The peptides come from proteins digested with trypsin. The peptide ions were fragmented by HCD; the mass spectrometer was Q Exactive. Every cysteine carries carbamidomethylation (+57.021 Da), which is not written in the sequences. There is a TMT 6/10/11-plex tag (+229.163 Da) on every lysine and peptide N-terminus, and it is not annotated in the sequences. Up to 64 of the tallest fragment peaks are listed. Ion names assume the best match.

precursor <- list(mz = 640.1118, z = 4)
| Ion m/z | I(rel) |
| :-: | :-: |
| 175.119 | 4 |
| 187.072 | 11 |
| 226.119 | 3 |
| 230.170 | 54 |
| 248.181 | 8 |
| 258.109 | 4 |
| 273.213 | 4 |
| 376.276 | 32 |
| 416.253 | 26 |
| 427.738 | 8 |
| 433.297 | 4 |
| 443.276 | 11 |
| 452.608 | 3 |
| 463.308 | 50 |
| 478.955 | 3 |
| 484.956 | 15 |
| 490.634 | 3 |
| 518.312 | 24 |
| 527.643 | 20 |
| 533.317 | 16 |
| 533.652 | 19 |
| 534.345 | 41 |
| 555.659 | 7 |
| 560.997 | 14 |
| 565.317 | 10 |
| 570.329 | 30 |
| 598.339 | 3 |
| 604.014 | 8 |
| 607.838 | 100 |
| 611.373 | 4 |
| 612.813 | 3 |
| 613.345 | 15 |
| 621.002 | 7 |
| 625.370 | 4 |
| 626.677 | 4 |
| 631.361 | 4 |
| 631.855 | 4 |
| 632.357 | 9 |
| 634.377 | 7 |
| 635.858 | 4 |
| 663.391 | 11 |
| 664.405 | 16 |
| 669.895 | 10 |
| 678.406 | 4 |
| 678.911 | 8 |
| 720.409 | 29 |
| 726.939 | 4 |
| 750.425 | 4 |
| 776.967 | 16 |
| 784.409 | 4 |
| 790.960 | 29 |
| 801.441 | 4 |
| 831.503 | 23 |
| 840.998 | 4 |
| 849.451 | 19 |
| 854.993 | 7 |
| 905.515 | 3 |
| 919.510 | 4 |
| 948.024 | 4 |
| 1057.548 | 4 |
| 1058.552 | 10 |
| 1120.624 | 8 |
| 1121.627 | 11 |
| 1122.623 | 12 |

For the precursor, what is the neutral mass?
Take the m/z, subtract 1.00728, multiply what remains by 4, and you get 2556.418 Da.

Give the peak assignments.
* 376.276 = y1
* 463.308 = y2
* 534.345 = y3
* 663.391 = y4
* 720.409 = y5
* 849.451 = y6
* 831.503 = b3
* 416.253 = b3^2
* 678.406 = b8^2
* 452.608 = b8^3
* 726.939 = b9^2
* 484.956 = b9^3
* 790.960 = b10^2
* 527.643 = b10^3
* 854.993 = b11^2
* 570.329 = b11^3
* 919.510 = b12^2
* 613.345 = b12^3
* 948.024 = b13^2
* 632.357 = b13^3
* 634.377 = b7-17^2
* 669.895 = b8-17^2
* 635.858 = p-17^4
* 187.072 = internal EG
* 226.119 = internal PQ
* 258.109 = internal QE
* 230.170 = whole tag

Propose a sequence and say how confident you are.
KEDLRPSAPQQEGEASK (confidence 99%)